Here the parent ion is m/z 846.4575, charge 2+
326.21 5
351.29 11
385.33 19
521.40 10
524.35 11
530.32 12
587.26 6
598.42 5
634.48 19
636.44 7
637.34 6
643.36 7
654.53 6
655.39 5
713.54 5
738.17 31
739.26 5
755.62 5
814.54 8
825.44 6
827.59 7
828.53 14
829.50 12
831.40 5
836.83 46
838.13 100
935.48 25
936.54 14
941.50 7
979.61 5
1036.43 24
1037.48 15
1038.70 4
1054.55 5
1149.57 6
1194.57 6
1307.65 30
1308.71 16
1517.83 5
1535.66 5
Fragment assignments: 385.33 b3 | 524.35 y4 | 654.53 y11²⁺ | 713.54 b6 | 825.44 b7-NH3 | 941.50 b8 | 979.61 y8 | 1036.43 b9-H2O | 1037.48 b9-H2O iso1 | 1054.55 b9 | 1194.57 y10 | 1307.65 y11 | 1308.71 y11 iso1 | 1535.66 y13
Peptide call: RIDLSQEVLNSVYR, probability 0.99
PTMs: none
Formula: C73H122N22O24
Precursor error: +0.1 ppm
Matched intensity: 30%
Order not shown by the fragments: I2-D3, S5-Q6, E7-V8, S11-R14

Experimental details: Species listed for the study: Bathymodiolus thermophilus and Bathymodiolus azoricus. The sample: material: gill tissue. Proteins were digested with trypsin. Fragment masses are of low resolution, good to about 0.5 m/z.